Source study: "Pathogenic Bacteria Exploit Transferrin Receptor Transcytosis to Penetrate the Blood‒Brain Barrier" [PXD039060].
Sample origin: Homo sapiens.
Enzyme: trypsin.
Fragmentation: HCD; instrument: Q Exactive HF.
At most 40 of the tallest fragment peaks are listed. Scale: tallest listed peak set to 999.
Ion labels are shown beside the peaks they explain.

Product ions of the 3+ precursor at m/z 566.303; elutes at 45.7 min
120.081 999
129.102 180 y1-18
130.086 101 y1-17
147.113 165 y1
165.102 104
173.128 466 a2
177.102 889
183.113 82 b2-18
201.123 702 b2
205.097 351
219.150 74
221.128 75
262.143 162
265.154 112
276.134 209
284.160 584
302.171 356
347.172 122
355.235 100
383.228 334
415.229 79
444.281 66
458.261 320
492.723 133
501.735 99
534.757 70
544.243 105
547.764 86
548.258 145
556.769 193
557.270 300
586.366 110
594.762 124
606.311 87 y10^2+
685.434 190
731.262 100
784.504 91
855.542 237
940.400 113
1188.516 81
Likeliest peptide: ISATLPHEILEMTNK - 60%
Neutral mass: 1695.887 Da